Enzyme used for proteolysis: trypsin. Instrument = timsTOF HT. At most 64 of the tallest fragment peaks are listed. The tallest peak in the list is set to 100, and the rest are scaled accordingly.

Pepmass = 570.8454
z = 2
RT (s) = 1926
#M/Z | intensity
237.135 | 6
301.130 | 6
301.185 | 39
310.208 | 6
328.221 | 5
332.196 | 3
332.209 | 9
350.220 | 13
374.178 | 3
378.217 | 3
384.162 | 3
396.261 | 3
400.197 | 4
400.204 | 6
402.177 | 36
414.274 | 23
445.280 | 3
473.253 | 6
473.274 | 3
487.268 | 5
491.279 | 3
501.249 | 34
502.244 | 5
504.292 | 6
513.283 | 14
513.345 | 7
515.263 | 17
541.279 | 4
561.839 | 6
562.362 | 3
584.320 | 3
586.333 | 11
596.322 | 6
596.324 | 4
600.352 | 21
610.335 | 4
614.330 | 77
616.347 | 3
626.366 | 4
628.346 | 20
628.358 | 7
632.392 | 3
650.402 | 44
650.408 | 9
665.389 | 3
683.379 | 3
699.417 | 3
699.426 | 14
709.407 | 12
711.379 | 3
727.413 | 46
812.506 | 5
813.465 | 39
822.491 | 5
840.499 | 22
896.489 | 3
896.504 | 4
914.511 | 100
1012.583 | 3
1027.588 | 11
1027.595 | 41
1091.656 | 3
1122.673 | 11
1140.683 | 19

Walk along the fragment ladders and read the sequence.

Charge 2+ and m/z 570.8454 put the neutral mass of the precursor at 1139.676 Da.

y series, read from the C-terminus, starting from water plus a proton (19.018):
y? 301.185: +282.167 = a gap that this step does not resolve
y? 414.274: +113.089 = L/I
y? 513.345: +99.071 = V
y? 650.402: +137.057 = H
y? 813.465: +163.063 = Y
y? 914.511: +101.046 = T
y? 1027.595: +113.084 = L/I
From: last y ion; to: whole peptide (MH+); difference: 113.09 = L/I

b ions: N-terminus first, starting mass one proton (1.007):
b? 328.221: +327.214 = a gap that this step does not resolve
b? 491.279: +163.058 = Y
b? 628.346: +137.067 = H
b? 727.413: +99.067 = V
b? 840.499: +113.086 = L/I
Last b ion to MH+ minus water: 282.17 = a gap that this step does not resolve

Combined: LLTYHVL[282.167]. These steps give only the mass of each gap. Any L could be I.

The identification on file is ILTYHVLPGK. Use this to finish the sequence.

- PGK: calculated 282.169, observed 282.167
Peptide mass: 1139.670 Da (calculated).

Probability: 99%
Peaks accounted for: 914.511 is y8 | 727.413 is b6 | 650.402 is y6 | 1027.595 is y9 | 301.185 is y3 | 813.465 is y7 | 402.177 is internal TYH | 501.249 is internal TYHV | 414.274 is y4 | 840.499 is b7 | 600.352 is a5 | 628.346 is b5 | 1140.683 is precursor | 515.263 is internal LTYH | 513.283 is internal YHVL | 350.220 is internal HVL | 709.407 is b6-H2O | 513.345 is y5 | 310.208 is b3-H2O | 301.130 is internal YH | 237.135 is internal HV | 561.839 is precursor-H2O++ | 812.506 is a7 | 822.491 is b7-H2O | 328.221 is b3 | 610.335 is b5-H2O | 896.504 is y8-H2O | 400.197 is internal YHV | 699.417 is a6 | 396.261 is y4-H2O | 491.279 is b4 | 473.274 is b4-H2O